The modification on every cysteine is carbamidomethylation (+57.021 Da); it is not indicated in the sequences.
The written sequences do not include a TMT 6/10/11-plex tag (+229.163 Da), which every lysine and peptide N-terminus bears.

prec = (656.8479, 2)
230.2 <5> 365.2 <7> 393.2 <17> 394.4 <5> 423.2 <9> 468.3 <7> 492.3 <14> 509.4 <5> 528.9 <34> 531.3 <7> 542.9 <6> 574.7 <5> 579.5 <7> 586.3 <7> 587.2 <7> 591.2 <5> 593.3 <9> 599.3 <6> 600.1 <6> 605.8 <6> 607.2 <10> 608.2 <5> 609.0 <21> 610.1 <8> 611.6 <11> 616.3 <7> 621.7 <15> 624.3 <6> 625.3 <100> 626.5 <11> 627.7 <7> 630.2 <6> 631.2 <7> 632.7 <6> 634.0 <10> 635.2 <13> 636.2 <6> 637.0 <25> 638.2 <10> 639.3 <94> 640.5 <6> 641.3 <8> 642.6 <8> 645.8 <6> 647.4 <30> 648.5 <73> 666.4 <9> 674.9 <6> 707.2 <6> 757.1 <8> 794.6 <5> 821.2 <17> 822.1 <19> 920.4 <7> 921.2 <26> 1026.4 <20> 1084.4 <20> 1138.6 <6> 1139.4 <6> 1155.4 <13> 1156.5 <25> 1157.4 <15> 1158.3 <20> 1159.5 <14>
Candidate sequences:
1. YVSQSCALR	confident
Modified residues: only the fixed ones; Molecular formula: C53[13C]4H94N15[15N]O17S; Calculated mass: 1311.6808 Da; Mass error: +0.3 ppm; Intensity explained: 13%; Backbone bonds with an ion: 6 of 8; Protein: TEL2-interacting protein 1 (TTI1, P36097); Measured neutral mass: 1311.681 Da; Order not fixed by the main ion series: C6-L8
Fragment assignments:
230.2 <5> [?] 365.2 <7> [a1] 393.2 <17> [b1] 394.4 <5> [b1 M+1] 423.2 <9> [?] 468.3 <7> [?] 492.3 <14> [b2] 509.4 <5> [?] 528.9 <34> [?] 531.3 <7> [?] 542.9 <6> [?] 574.7 <5> [?] 579.5 <7> [b3] 586.3 <7> [?] 587.2 <7> [?] 591.2 <5> [?] 593.3 <9> [?] 599.3 <6> [?] 600.1 <6> [?] 605.8 <6> [?] 607.2 <10> [?] 608.2 <5> [?] 609.0 <21> [?] 610.1 <8> [?] 611.6 <11> [?] 616.3 <7> [?] 621.7 <15> [?] 624.3 <6> [?] 625.3 <100> [?] 626.5 <11> [?] 627.7 <7> [?] 630.2 <6> [?] 631.2 <7> [?] 632.7 <6> [?] 634.0 <10> [?] 635.2 <13> [?] 636.2 <6> [?] 637.0 <25> [?] 638.2 <10> [?] 639.3 <94> [?] 640.5 <6> [?] 641.3 <8> [?] 642.6 <8> [?] 645.8 <6> [?] 647.4 <30> [parent-H2O++] 648.5 <73> [?] 666.4 <9> [?] 674.9 <6> [?] 707.2 <6> [b4] 757.1 <8> [?] 794.6 <5> [b5] 821.2 <17> [y7] 822.1 <19> [?] 920.4 <7> [y8] 921.2 <26> [?] 1026.4 <20> [?] 1084.4 <20> [?] 1138.6 <6> [b8] 1139.4 <6> [?] 1155.4 <13> [?] 1156.5 <25> [?] 1157.4 <15> [?] 1158.3 <20> [?] 1159.5 <14> [?]

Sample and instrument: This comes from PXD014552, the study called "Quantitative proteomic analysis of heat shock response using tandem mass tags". Sampled organism(s): Saccharomyces cerevisiae. Conditions of this sample: run type: fraction series; method: TMT 2-plex, multinotch SPS-MS3, Orbitrap Fusion; fraction: fraction 15. MS2 resolution: low (0.5 m/z tolerance).